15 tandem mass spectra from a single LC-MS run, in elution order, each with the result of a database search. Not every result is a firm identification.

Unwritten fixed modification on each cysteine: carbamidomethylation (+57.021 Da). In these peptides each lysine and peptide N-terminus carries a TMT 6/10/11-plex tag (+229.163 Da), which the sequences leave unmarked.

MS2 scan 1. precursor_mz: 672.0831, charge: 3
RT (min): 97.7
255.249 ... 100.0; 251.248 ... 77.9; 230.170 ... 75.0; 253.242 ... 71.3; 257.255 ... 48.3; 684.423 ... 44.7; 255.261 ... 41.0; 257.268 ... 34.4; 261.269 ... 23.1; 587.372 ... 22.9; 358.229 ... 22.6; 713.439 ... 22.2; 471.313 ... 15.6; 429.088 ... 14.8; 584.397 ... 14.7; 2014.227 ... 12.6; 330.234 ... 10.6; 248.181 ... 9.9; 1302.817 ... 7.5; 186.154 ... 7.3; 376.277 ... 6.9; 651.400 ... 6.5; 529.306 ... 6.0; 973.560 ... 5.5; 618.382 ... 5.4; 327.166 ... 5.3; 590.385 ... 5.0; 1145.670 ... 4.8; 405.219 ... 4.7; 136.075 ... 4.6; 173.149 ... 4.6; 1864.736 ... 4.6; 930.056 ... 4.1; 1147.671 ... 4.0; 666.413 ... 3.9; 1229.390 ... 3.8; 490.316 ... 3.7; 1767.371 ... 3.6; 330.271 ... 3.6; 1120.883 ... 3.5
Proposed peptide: QLLEPYKPPNK (high)
PTMs: only the fixed ones
Precursor mass error: +2.2 ppm
Precursor neutral mass: 2013.227 Da
Fragment matches:
136.08	imm Y
230.17	whole tag
330.23	a1
358.23	b1
376.28	y1
471.31	b2
490.32	y2
584.40	b3
587.37	y3
618.38	internal-PYK
651.40	y7 2+
666.41	parent-NH3 3+
684.42	y4
713.44	b4
973.56	b6
2014.23	parent

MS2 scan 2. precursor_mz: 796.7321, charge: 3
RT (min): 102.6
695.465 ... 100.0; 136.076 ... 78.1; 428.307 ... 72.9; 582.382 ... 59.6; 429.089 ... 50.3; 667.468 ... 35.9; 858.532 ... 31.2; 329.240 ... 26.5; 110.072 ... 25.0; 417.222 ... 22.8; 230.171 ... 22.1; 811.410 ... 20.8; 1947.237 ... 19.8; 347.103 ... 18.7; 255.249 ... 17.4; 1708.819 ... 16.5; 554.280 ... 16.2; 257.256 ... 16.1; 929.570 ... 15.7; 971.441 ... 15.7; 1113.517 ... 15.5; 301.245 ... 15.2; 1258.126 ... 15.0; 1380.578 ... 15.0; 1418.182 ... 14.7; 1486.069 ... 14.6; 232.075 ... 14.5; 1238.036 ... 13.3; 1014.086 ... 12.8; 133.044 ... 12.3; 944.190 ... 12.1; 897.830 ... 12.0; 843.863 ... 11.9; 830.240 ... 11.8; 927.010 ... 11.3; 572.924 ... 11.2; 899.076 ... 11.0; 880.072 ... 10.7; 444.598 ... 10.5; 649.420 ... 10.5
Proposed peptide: VVPGLYACGEAACASVHGANR (high)
PTMs: only the fixed ones
Precursor mass error: +2.8 ppm
Precursor neutral mass: 2387.174 Da
Fragment matches:
110.07	imm H
133.04	imm C(cam)
136.08	imm Y
230.17	whole tag
232.08	internal-AC
301.25	a1
329.24	b1
347.10	internal-CGE
417.22	y4
428.31	b2
554.28	y5
582.38	b4
667.47	a5
695.47	b5
811.41	y8
858.53	b6
929.57	b7
971.44	y9
1113.52	y11

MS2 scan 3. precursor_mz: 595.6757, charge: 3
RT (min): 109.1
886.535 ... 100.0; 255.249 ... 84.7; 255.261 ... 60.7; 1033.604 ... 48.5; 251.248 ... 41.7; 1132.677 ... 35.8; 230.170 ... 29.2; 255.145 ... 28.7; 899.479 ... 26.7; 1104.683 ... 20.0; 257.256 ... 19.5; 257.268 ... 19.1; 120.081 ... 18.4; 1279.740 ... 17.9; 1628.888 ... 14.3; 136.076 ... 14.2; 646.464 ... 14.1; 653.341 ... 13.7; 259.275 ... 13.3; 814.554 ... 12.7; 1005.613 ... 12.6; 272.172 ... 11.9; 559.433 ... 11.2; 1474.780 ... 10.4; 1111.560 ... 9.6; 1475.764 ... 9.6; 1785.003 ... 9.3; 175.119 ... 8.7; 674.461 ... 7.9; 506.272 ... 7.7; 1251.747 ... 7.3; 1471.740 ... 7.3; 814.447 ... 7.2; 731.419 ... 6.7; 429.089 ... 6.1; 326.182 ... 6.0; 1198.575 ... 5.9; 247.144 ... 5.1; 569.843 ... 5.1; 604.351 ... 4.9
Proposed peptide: KSPDFVFYAPR (high)
PTMs: only the fixed ones
Precursor mass error: +1.4 ppm
Precursor neutral mass: 1784.005 Da
Fragment matches:
120.08	imm F
136.08	imm Y
175.12	y1
230.17	whole tag
247.14	internal-FV
255.15	y2-NH3
272.17	y2
326.18	y3-NH3
506.27	y4
559.43	a1
646.46	a2
653.34	y5
674.46	b2
886.54	b4
899.48	y7
1005.61	a5
1033.60	b5
1104.68	a6
1111.56	y9
1132.68	b6
1251.75	a7
1279.74	b7
1785.00	parent

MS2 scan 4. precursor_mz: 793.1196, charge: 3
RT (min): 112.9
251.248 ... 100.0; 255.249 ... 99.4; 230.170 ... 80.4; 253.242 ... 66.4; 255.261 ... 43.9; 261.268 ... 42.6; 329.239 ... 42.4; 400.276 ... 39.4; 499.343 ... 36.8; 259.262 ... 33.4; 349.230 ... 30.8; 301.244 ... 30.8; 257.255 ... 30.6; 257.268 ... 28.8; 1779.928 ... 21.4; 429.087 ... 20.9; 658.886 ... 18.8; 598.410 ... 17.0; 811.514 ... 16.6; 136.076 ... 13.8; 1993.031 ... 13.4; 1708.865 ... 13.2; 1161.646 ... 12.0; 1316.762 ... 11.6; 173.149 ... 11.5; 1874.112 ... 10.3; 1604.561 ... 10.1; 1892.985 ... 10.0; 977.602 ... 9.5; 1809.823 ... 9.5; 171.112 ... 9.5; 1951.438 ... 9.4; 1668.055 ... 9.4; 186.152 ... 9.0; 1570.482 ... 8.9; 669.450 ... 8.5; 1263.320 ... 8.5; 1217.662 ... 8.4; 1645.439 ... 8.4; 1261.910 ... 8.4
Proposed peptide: VAVVAGYGDVGKGCVQALR (fairly high)
PTMs: only the fixed ones
Precursor mass error: +0.7 ppm
Precursor neutral mass: 2376.337 Da
Fragment matches:
136.08	imm Y
230.17	whole tag
301.24	a1
329.24	b1
400.28	b2
499.34	b3
598.41	b4
658.89	y10 2+
669.45	b5
1217.66	b11
1316.76	y10
1779.93	y15

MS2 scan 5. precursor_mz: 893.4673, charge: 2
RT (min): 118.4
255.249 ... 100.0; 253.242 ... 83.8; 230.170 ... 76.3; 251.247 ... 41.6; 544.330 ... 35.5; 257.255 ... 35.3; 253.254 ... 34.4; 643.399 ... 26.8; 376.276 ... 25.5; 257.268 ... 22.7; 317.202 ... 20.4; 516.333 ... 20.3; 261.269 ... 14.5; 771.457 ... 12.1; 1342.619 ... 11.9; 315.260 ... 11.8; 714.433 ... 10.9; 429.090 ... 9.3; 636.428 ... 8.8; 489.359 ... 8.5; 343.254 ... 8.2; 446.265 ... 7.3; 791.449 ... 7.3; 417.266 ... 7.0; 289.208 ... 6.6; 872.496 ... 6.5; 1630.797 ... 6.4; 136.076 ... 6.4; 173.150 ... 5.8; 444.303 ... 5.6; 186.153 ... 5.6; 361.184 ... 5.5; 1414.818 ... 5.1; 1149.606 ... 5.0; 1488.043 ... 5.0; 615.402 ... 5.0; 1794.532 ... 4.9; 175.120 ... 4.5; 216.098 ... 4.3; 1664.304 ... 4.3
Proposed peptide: ITPSYVAFTSEGER (fairly high)
PTMs: only the fixed ones
Precursor mass error: +3.0 ppm
Precursor neutral mass: 1784.920 Da
Fragment matches:
136.08	imm Y
175.12	y1
230.17	whole tag
315.26	a1
343.25	b1
361.18	y3
444.30	b2
791.45	b5
1342.62	y12

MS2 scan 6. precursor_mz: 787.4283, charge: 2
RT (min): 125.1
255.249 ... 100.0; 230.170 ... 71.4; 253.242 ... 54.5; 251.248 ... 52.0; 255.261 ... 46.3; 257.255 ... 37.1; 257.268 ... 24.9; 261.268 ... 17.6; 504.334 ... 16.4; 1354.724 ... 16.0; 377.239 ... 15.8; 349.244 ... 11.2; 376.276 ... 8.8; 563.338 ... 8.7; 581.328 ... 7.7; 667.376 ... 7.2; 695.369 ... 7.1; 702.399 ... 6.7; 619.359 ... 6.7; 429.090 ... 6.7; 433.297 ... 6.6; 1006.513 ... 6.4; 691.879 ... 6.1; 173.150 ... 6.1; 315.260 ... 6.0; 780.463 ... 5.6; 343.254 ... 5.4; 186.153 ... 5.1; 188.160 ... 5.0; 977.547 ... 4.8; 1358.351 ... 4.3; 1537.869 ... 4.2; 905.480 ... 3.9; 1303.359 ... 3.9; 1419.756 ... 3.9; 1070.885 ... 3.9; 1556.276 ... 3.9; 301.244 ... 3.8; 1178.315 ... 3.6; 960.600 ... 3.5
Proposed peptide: FFGNLM[+15.9949]DAGK (fairly high)
PTMs: oxidation on M6
Precursor mass error: +2.8 ppm
Precursor neutral mass: 1572.842 Da
Fragment matches:
230.17	whole tag
349.24	a1
376.28	y1
377.24	b1
433.30	y2
504.33	y3
581.33	b3
619.36	y4
667.38	a4
695.37	b4
702.40	y5-CH4SO
1006.51	b7-CH4SO

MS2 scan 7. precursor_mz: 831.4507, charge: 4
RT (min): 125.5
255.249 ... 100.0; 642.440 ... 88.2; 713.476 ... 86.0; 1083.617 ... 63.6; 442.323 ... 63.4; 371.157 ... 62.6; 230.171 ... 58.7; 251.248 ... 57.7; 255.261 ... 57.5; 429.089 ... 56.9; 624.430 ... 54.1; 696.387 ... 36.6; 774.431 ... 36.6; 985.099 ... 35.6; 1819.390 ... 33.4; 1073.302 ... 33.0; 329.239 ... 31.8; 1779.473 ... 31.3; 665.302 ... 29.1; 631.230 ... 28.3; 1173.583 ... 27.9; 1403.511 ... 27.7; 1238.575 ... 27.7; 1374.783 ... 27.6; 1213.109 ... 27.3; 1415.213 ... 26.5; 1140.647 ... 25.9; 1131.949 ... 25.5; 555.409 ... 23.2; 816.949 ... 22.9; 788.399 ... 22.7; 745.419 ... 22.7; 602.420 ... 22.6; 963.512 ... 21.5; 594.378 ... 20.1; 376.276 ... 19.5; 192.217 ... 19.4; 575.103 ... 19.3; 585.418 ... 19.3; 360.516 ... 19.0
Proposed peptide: VIISAPSADAPM[+15.9949]FVMGVNHEKYDK (low); alternatively VIISAPSADAPMFVM[+15.9949]GVNHEKYDK (low)
Precursor neutral mass: 3321.774 Da
Fragment matches, assuming the first:
230.17	whole tag
329.24	b1
371.16	internal-PSAD
376.28	y1
442.32	b2
555.41	b3
624.43	b4-H2O
642.44	b4
696.39	y7 2+
713.48	b5
774.43	y9 2+
1083.62	b9

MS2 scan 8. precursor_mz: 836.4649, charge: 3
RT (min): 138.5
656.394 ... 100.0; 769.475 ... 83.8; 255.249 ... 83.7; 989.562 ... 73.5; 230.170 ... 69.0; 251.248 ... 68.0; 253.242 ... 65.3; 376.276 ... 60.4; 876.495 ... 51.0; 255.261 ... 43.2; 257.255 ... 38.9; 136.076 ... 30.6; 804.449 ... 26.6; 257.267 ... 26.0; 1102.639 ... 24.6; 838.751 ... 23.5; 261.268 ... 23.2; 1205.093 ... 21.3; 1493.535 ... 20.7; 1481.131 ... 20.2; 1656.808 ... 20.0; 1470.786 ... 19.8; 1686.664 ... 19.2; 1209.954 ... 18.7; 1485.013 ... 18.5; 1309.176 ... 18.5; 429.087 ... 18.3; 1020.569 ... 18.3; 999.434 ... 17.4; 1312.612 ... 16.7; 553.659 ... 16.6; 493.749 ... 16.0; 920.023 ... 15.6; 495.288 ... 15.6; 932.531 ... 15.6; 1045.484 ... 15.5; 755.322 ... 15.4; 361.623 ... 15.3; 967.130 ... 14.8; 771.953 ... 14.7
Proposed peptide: AGIANLYGIAGSTNVTGDQVK (fairly high)
PTMs: only the fixed ones
Precursor mass error: -2.7 ppm
Precursor neutral mass: 2506.373 Da
Fragment matches:
136.08	imm Y
230.17	whole tag
376.28	y1
656.39	b5
769.48	b6
876.50	y6
932.53	b7
989.56	b8
1102.64	b9

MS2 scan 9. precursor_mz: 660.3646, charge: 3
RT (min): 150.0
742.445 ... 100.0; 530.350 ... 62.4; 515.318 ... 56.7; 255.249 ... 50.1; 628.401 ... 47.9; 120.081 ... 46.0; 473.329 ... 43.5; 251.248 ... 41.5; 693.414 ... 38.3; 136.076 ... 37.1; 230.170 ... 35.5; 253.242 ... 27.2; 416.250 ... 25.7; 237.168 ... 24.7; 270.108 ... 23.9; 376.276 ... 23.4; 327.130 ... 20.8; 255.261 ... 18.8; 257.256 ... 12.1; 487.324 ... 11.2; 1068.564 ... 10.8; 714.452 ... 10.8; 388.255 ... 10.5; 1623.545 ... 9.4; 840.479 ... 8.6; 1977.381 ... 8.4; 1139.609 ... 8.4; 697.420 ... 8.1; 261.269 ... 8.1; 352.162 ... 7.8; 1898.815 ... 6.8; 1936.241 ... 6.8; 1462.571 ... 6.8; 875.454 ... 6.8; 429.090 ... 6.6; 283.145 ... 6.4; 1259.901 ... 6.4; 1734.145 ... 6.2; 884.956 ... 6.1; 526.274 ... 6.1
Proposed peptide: WVLNPGDGAFYGPK (high)
PTMs: only the fixed ones
Precursor mass error: +0.1 ppm
Precursor neutral mass: 1978.072 Da
Fragment matches:
120.08	imm F
136.08	imm Y
230.17	whole tag
237.17	y2 2+
270.11	internal-PGD
327.13	internal-PGDG
376.28	y1
388.26	a1
416.25	b1
473.33	y2
487.32	a2
515.32	b2
530.35	y3
628.40	b3
693.41	y4
714.45	a4
742.45	b4
840.48	y5
1068.56	b8
1139.61	b9

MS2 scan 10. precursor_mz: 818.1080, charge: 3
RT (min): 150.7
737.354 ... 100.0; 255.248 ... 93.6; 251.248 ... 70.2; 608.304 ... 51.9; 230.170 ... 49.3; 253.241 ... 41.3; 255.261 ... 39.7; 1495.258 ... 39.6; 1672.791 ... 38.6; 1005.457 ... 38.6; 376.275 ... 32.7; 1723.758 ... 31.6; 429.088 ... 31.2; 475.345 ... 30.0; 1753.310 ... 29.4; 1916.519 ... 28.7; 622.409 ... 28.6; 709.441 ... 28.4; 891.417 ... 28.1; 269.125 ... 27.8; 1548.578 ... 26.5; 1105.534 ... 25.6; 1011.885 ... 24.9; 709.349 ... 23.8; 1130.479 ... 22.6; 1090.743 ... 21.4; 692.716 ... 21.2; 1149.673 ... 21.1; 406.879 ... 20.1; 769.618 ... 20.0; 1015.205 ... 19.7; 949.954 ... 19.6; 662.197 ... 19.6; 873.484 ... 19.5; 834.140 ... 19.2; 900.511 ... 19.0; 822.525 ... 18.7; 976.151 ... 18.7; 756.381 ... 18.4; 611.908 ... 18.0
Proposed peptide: AFCEPGNIQNNGVLSFVK (high)
PTMs: only the fixed ones
Precursor mass error: +1.5 ppm
Precursor neutral mass: 2451.302 Da
Fragment matches:
230.17	whole tag
269.13	internal-PGN
376.28	y1
475.35	y2
608.30	b3
622.41	y3
709.35	a4
709.44	y4
737.35	b4
822.53	y5
891.42	b6
1005.46	b7

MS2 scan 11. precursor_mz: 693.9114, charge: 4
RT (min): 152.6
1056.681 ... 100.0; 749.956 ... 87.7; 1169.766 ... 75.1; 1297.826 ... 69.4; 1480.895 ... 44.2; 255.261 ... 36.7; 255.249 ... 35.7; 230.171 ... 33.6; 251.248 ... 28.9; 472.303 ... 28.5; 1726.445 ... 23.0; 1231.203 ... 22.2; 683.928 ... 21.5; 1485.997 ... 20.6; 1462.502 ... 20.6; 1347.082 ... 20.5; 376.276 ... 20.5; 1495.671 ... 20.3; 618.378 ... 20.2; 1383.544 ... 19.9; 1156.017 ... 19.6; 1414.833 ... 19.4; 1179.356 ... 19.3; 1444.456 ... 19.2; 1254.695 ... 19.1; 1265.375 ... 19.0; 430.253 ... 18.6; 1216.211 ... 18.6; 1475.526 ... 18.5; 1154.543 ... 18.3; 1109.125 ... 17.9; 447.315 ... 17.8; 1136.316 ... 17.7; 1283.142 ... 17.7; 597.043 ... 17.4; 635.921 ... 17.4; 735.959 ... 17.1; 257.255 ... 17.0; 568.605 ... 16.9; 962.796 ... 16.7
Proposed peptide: VKEQLLQSNPVLEAFGNAK (fairly high)
PTMs: only the fixed ones
Precursor mass error: +0.4 ppm
Precursor neutral mass: 2771.616 Da
Fragment matches:
230.17	whole tag
376.28	y1
447.32	y2
472.30	b4 2+
618.38	y4
683.93	b8-H2O 2+
749.96	b9 2+
1056.68	b5
1169.77	b6
1297.83	b7
1480.90	b9-H2O

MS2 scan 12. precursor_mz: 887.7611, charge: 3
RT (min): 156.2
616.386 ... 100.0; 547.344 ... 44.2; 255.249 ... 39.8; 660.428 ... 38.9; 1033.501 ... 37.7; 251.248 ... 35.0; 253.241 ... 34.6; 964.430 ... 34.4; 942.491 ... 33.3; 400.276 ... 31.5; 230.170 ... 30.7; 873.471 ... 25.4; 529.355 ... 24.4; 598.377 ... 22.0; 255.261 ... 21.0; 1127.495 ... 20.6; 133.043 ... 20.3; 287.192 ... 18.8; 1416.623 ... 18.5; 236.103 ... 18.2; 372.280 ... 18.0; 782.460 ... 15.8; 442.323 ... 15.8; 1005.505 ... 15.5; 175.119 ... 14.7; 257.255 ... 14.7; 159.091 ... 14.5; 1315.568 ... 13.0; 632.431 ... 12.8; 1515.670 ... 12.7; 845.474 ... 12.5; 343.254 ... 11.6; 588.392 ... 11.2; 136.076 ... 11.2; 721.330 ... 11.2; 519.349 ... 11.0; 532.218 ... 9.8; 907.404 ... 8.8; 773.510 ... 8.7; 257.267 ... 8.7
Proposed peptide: LVSSPCCIVTSTYGWTANMER (high)
PTMs: only the fixed ones
Precursor mass error: +0.6 ppm
Precursor neutral mass: 2660.261 Da
Fragment matches:
133.04	imm C(cam)
136.08	imm Y
159.09	imm W
175.12	y1
230.17	whole tag
343.25	b1
442.32	b2
529.36	b3
532.22	y4-NH3
588.39	a4
598.38	b4-H2O
616.39	b4
721.33	y6
845.47	a6
873.47	b6
907.40	y7
964.43	y8
1005.51	a7
1033.50	b7
1127.50	y9
1315.57	y11
1416.62	y12

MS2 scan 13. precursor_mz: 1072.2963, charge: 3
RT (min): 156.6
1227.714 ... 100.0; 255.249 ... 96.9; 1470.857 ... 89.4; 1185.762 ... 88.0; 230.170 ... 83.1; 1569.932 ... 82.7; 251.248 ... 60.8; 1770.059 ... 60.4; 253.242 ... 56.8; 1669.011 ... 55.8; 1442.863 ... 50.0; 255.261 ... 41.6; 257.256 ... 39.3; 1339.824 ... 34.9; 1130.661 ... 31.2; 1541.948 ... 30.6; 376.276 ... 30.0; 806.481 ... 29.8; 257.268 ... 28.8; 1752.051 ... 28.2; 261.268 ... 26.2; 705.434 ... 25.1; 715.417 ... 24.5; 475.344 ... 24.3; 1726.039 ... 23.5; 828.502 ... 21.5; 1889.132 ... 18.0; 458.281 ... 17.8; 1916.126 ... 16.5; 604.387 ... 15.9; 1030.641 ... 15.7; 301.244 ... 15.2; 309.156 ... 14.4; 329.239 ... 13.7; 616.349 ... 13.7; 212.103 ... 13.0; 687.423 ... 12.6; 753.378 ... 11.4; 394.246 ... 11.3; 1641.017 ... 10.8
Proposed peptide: VETGVLKPGMVVTFAPPNLTTEVK (high)
PTMs: only the fixed ones
Precursor mass error: +0.5 ppm
Precursor neutral mass: 3213.867 Da
Fragment matches:
212.10	internal-PN
230.17	whole tag
301.24	a1
309.16	internal-PPN
329.24	b1
376.28	y1
458.28	b2
475.34	y2
604.39	y3
616.35	b4
687.42	y4-H2O
705.43	y4
715.42	b5
806.48	y5
828.50	b6
1130.66	y8
1185.76	b7
1227.71	y9
1339.82	b9
1541.95	a11
1569.93	b11
1641.02	a12
1669.01	b12
1752.05	b13-H2O
1770.06	b13

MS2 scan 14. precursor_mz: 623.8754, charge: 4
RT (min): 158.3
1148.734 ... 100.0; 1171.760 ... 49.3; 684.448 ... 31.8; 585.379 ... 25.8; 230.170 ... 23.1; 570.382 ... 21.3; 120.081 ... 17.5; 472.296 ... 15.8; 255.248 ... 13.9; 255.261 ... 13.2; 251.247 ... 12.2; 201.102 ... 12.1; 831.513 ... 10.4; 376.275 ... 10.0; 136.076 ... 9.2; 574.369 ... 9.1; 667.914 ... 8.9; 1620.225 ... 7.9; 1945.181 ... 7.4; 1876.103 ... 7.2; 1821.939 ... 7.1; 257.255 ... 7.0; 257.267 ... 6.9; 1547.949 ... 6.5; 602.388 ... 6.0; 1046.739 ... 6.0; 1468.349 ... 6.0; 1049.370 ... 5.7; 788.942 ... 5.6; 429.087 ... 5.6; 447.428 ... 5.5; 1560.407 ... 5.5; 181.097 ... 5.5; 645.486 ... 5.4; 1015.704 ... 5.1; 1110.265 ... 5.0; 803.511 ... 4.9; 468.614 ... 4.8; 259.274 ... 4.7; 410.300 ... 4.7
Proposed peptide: IEIVFPTEYPFKPPK (high)
PTMs: only the fixed ones
Precursor mass error: +1.0 ppm
Precursor neutral mass: 2491.472 Da
Fragment matches:
120.08	imm F
136.08	imm Y
230.17	whole tag
376.28	y1
472.30	b2
570.38	y3
585.38	b3
602.39	internal-PFK
667.91	y7 2+
684.45	b4
831.51	b5
1171.76	y6

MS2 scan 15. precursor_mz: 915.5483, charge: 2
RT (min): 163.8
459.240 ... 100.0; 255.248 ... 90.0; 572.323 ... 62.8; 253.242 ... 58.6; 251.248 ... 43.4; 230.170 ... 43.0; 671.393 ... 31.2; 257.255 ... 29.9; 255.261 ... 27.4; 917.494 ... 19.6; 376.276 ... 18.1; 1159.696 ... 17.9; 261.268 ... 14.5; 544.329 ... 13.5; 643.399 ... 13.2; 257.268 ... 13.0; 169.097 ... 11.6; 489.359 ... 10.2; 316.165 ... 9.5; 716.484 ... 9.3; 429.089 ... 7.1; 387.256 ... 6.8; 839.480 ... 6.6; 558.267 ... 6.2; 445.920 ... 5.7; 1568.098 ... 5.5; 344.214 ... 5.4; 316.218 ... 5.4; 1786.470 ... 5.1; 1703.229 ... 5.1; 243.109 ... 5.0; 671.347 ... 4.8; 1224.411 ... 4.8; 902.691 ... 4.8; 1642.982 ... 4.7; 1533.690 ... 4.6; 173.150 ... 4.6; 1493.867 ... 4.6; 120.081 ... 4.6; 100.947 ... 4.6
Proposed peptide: NDLVPAFQNLLK (high)
PTMs: only the fixed ones
Precursor mass error: +0.2 ppm
Precursor neutral mass: 1829.082 Da
Fragment matches:
120.08	imm F
230.17	whole tag
316.17	internal-PAF
316.22	a1
344.21	b1
376.28	y1
459.24	b2
489.36	y2
544.33	a3
558.27	internal-PAFQN
572.32	b3
643.40	a4
671.35	internal-PAFQNL
671.39	b4
716.48	y4
839.48	b6
1159.70	y8

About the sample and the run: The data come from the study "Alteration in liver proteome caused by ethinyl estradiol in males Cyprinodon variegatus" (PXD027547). The sample is from Cyprinodon variegatus. Sample conditions: run type: fraction series; material: liver; sex: male; TMT mix: 5 ethinyl estradiol 100 ng/L pools and 5 solvent control (DMSO) pools; time: 7 days exposure. Digestion enzyme: trypsin. Instrument of acquisition: LTQ Orbitrap Elite.